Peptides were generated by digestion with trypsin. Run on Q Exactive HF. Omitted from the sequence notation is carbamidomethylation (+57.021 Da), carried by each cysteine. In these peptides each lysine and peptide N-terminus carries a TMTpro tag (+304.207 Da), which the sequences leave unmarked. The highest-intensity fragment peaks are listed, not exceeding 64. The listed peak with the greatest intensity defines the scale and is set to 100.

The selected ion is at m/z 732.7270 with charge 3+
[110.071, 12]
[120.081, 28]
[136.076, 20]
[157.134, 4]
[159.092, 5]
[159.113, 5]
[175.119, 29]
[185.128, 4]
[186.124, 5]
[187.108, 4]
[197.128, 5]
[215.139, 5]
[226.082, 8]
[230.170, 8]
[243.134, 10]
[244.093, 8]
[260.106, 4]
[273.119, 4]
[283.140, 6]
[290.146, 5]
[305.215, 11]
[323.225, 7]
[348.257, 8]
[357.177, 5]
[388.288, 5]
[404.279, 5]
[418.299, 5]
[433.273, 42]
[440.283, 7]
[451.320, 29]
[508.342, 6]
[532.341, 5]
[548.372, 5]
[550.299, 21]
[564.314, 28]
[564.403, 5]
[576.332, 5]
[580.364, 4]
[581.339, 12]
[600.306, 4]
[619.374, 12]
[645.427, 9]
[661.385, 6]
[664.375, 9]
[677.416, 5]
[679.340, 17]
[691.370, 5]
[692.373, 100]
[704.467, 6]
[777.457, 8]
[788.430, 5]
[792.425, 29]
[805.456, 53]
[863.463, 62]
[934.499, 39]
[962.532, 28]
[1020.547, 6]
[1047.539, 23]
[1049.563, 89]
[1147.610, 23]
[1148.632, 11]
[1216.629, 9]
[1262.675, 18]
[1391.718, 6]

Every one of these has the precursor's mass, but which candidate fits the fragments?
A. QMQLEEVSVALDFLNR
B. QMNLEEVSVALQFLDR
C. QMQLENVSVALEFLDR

The answer is QMQLENVSVALEFLDR, option C.

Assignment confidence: very strong
Assignments: y1 at 175.119; y2 at 290.146; y4 at 550.299; y5 at 679.340; y6 at 792.425; y7 at 863.463; y8 at 962.532; y9 at 1049.563; y10 at 1148.632; y11 at 1262.675; y12 at 1391.718; b1 at 433.273; b2 at 564.314; b3 at 692.373; b4 at 805.456; b5 at 934.499; b7 at 1147.610; y2-NH3 at 273.119; b4-NH3 at 788.430; b8-H2O at 1216.629; a3 at 664.375; a4 at 777.457; internal-AL-CO at 157.134; internal-VS-CO at 159.113; internal-AL at 185.128; internal-VS at 187.108; internal-LE-CO at 215.139; internal-EN-H2O at 226.082; internal-LE at 243.134; internal-EN at 244.093; internal-MQ at 260.106; internal-LEN at 357.177; imm(F) at 120.081; intact tag at 305.215